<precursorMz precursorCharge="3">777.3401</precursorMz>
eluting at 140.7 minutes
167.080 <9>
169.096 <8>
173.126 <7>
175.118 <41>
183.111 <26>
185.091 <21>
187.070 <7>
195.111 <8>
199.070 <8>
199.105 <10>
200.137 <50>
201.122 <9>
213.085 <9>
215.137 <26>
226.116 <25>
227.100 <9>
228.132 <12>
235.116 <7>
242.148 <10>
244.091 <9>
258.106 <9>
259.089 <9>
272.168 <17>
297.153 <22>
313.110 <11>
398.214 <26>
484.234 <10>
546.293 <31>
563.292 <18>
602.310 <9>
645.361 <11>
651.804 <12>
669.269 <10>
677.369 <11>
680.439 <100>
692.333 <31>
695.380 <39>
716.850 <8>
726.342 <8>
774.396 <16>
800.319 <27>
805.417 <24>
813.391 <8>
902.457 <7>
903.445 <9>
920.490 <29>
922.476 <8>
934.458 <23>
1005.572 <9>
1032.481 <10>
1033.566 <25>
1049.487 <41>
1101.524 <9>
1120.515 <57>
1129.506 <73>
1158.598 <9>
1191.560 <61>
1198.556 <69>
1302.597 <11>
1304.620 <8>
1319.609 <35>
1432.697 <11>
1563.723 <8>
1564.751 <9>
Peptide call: NLS(+79.97)NEEMIQAADELEEMKR [high, 99%]
PTMs: phosphorylation on S3
Molecular formula: C91H153N26O39PS2
Cleavages seen: 12 of 18
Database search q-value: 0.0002
Protein: Transcription elongation factor A protein-like 1 (TCEAL1, A2D671)
Organism: Macaca mulatta
Neutral mass: 2328.998 Da
Order not shown by the fragments: N1-L2, S3-E6, E16-K18
Peak assignments: 175.118 y1, 200.137 a2, 228.132 b2, 258.106 internal-AAD, 297.153 b3-H3PO4, 563.292 y4, 651.804 y11-NH3 2+, 692.333 y5, 716.850 y12 2+, 800.319 b7-H3PO4, 805.417 y6, 934.458 y7, 1049.487 y8, 1120.515 y9, 1191.560 y10, 1302.597 y11-NH3, 1319.609 y11, 1432.697 y12, 1563.723 y13

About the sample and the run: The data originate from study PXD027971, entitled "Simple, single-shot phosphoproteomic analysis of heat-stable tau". Species listed for the study: Macaca mulatta and Rattus norvegicus. Recorded for this sample: material: dorsolateral prefrontal cortex; time: 25.3 years of age; age group: aged; extract: heat-stable fraction, TiO2 phosphopeptide enrichment. The peptides result from digestion with trypsin. The instrument was Q Exactive.